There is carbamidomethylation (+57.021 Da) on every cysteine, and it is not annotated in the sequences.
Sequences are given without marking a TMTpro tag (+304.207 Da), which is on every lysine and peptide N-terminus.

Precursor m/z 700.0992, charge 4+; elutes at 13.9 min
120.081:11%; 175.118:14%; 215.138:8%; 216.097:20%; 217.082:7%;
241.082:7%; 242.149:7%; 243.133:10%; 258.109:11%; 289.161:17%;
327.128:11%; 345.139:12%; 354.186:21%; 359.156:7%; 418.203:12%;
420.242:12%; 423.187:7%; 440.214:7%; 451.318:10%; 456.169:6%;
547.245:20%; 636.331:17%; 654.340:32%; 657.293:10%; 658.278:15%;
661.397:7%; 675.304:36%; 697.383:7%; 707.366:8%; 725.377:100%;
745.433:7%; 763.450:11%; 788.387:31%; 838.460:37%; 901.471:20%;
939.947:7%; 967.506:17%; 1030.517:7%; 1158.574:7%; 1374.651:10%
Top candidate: DFSALESQLQDTQELLQEENR, almost certain, 99%
PTMs: only the fixed ones | Theoretical neutral mass: 2796.3738 Da | Matched intensity: 86% | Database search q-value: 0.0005 | Protein match: Myosin-9 (MYH9, P35579) | Organism: Homo sapiens | Stretches of unproven order: F2-S3, S7-Q10, D11-T12
Labelled peaks: y1+ +R = 175.118; y2+ +N = 289.161; y3+ +E = 418.203; y4+ +E = 547.245; y5+ +Q = 675.304; y6+ +L = 788.387; y7+ +L = 901.471; y8+ +E = 1030.517; y9+ +Q = 1158.574; y11+ +DT = 1374.651; b1+ +D = 420.242; b3+ +FS = 654.340; b4+ +A = 725.377; b5+ +L = 838.460; b6+ +E = 967.506; y5-H2O+ = 657.293; y5-NH3+ = 658.278; b3-H2O+ = 636.331; b4-H2O+ = 707.366; a4+ = 697.383; internal LE-CO = 215.138; internal SQ = 216.097; internal ES = 217.082; internal QL = 242.149; internal LE = 243.133; internal QE = 258.109; internal ESQ-H2O = 327.128; internal ESQ = 345.139; internal TQE = 359.156; immonium F = 120.081

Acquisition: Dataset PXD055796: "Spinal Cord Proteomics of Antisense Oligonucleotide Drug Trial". Material from Homo sapiens was analysed. Proteins were digested with trypsin. Instrument = Orbitrap Astral; fragmentation = HCD.